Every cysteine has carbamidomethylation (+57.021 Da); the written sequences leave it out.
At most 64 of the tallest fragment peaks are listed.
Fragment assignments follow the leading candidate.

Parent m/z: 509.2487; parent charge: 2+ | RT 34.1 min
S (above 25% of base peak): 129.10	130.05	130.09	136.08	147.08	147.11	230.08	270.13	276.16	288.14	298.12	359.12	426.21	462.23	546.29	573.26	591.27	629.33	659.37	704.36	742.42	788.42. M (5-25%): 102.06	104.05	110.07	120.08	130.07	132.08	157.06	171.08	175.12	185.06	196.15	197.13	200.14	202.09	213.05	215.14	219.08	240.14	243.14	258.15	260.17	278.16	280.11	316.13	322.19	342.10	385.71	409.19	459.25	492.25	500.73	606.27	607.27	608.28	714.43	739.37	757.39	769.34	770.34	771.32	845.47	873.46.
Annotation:
102.06	immonium E
110.07	immonium H
120.08	immonium F
175.12	y1+
202.09	a2+
213.05	b2-NH3+
230.08	b2+
322.19	y2+
342.10	b3-NH3+
359.12	b3+
385.71	y6-H2O++
459.25	y3+
500.73	prec-NH3++
546.29	y4+
659.37	y5+
788.42	y6+
Matches:
  DNELSHFR | almost certain
Mods: none
Formula: C43H64N14O15
Monoisotopic mass: 1016.4676 Da
Mass error: +15.0 ppm
Share of listed intensity explained: 25%
Bond coverage: 6 of 7
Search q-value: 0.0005

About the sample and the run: Recorded for this sample: material: bacterial cells; medium: meat simulation medium; time: exponential growth phase. Protease: trypsin. The spectra come from Q Exactive HF-X, and fragmentation was by HCD.